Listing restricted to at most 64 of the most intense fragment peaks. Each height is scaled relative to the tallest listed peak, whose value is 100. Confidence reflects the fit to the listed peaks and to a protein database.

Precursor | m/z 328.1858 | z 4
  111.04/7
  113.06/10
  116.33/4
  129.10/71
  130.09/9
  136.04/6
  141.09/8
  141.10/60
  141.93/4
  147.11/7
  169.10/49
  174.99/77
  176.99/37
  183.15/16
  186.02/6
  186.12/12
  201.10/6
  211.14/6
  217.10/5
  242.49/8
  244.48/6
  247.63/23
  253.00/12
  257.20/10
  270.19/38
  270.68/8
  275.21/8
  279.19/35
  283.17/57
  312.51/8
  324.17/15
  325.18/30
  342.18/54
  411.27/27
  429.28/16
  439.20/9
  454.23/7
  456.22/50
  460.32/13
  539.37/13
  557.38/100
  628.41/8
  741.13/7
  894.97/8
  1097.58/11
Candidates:
- MPINEPAPGKKK - 0.99
Precursor error: -6.3 ppm | Backbone bonds with an ion: 8 of 11 | From protein: 4-hydroxyphenylpyruvate dioxygenase (HPD, P32754) | Location: 238-249 | Residues the ladder does not order: M1-I3, G9-K10
Fragment matches: y1-H2O 129.10, y1-NH3 130.09, y1 147.11, a2 201.10, y7^3 242.49, y2-H2O 257.20, y5-NH3^2 270.68, y2 275.21, y5^2 279.19, int PGK 283.17, b3-H2O 324.17, int PIN 325.18, b3 342.18, int PGKK 411.27, b4-NH3 439.20, b4 456.22, y4 460.32, y5 557.38, y6 628.41

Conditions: The analysed material came from Homo sapiens. Protease for the digest: trypsin. Ions fragmented via HCD.